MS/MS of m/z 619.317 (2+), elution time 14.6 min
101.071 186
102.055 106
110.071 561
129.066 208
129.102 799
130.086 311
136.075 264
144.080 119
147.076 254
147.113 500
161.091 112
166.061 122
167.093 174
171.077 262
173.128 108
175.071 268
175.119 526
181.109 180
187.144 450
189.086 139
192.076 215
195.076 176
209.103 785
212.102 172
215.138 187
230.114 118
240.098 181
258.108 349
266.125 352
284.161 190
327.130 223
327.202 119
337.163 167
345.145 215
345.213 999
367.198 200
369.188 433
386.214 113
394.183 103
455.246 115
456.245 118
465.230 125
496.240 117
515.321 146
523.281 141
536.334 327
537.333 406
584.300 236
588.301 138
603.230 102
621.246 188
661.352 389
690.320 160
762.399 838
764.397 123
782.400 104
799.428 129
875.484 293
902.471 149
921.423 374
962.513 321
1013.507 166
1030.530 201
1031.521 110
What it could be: {"SSTSLTSTQPTK": "almost certain"}
PTMs: none
Formula: C50H88N14O22
Intensity explained: 36%
Backbone bonds with an ion: 7 of 11
Protein: Nuclear pore complex protein Nup214 (NUP214, P35658)
Residues: 1353-1364
Neutral mass: 1236.619 Da
Residues the ladder does not order: S7-Q9, P10-T11
Ion assignments: 345.21 [y3], 762.40 [y7], 129.10 [y1-H2O], 147.11 [y1], 661.35 [y6], 258.11 [b3-H2O], 962.51 [y9], 130.09 [y1-NH3], 875.48 [y8], 175.07 [b2], 147.08 [a2], 101.07 [Q immonium], 523.28 [y10-H2O++], 327.20 [y3-H2O], 456.25 [y4-NH3]

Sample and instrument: Origin (species): Homo sapiens. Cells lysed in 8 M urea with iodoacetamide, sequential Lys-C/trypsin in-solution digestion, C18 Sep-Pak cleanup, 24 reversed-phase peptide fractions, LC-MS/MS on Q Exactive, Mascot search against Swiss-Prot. Sample conditions: run type: fraction series; strain: MHCC97H; material: cells; health: hepatocellular carcinoma; method: Q Exactive, data-dependent LC-MS/MS. Fragmentation type: HCD.